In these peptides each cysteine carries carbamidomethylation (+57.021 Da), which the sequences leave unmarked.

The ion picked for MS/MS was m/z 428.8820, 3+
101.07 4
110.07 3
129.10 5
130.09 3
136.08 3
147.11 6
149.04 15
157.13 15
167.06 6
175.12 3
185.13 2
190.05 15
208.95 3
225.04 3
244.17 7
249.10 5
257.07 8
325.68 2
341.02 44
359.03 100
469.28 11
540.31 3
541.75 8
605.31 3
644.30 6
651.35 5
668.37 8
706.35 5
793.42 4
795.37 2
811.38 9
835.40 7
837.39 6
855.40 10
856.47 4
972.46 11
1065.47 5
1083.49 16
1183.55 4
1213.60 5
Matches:
* ALQHETGCQIK | secure, 99%
PTMs: only the fixed ones | Formula: C53H89N17O18S | Precursor error: -3.9 ppm | Explained intensity: 24% | Bonds covered: 7 of 10 | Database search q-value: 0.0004 | Observed mass: 1283.624 Da | Order not shown by the fragments: G7-I10
Matched peaks:
101.07	immonium Q
110.07	immonium H
129.10	y1-H2O
130.09	y1-NH3
147.11	y1
157.13	a2
185.13	b2
541.75	y9-H2O++
605.31	y5
706.35	y6
835.40	y7
972.46	y8
1083.49	y9-NH3
1213.60	y10

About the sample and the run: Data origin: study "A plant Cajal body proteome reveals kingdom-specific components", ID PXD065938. The sample was prepared from Nicotiana benthamiana. Conditions of this sample: material: leaf nuclear fractions and isolated Cajal bodies; extract: fluorescence-activated sorted nuclei and particles, crosslink reversed; method: label-free, Orbitrap Exploris 480, top20 HCD; pooled peak list. Protease for the digest: trypsin. The software merged each recognised isotope cluster into one peak at charge 1.